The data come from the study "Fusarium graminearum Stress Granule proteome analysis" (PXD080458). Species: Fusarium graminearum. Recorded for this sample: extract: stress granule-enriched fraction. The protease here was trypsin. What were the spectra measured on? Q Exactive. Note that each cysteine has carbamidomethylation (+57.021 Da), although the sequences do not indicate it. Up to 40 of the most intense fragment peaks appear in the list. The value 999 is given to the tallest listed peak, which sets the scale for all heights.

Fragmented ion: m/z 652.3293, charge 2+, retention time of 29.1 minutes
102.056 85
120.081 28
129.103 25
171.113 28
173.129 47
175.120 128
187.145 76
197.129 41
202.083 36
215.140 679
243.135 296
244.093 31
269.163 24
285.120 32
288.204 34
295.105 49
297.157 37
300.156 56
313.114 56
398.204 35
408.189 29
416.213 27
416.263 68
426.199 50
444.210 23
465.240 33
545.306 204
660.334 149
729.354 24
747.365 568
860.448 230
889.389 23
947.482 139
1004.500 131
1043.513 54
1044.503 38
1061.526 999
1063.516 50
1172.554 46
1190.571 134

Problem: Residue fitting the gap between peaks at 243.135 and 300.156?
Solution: Measured gap 57.021 versus residue mass 57.021: a match to glycine (G).

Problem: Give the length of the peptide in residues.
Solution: 12 residues in total.

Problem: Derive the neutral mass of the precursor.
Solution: Using (m/z − 1.00728) × 2, the mass is 1302.644 Da.

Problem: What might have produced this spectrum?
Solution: LEGGSLSDEQLR
Probability: 99%

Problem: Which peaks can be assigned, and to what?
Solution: imm. E at 102.056; y1 at 175.120; int(GGS) at 202.083; a2 at 215.140; b2 at 243.135; int(EGG) at 244.093; y2 at 288.204; b3 at 300.156; a5 at 416.213; y3 at 416.263; b5-H2O at 426.199; b5 at 444.210; y8-H2O^2+ at 465.240; y4 at 545.306; y5 at 660.334; y6-H2O at 729.354; y6 at 747.365; y7 at 860.448; y8 at 947.482; y9 at 1004.500; y10-H2O at 1043.513; y10-NH3 at 1044.503; y10 at 1061.526; y11-H2O at 1172.554; y11 at 1190.571